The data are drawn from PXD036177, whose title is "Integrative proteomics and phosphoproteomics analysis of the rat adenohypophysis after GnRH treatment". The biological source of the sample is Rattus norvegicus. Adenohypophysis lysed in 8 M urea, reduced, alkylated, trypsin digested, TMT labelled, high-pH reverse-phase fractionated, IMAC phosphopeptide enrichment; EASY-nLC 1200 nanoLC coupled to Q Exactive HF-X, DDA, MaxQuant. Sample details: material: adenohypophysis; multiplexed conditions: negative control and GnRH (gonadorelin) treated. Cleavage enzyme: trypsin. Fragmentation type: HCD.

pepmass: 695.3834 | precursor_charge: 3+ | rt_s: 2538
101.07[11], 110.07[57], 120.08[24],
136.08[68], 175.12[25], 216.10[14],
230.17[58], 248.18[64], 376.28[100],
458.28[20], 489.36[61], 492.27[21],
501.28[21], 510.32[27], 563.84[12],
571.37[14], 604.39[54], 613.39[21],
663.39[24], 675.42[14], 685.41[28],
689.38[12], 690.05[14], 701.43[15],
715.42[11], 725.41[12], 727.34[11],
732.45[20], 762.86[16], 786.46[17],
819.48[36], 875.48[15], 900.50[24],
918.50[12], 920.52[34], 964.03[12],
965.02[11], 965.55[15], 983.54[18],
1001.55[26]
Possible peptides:
  [TMT6plex]-LDINTNTYTSQDLK[TMT6plex] - 99%
Mods: a TMT 6/10/11-plex tag on the N-terminus and a TMT 6/10/11-plex tag on K14; Elemental formula: C85[13C]8H152N20[15N]2O31; Error: +3.9 ppm; Species: Rattus norvegicus; Measured neutral mass: 2083.128 Da
Ions assigned: 101.07 Imm-Q; 136.08 Imm-Y; 216.10 internal NT; 230.17 tag ion; 376.28 y(1); 458.28 b(2); 489.36 y(2); 571.37 b(3); 604.39 y(3); 685.41 b(4); 689.38 parent-H2O 3+; 715.42 y(4)-NH3; 732.45 y(4); 786.46 b(5); 819.48 y(5); 900.50 b(6); 920.52 y(6); 983.54 b(7)-H2O; 1001.55 b(7)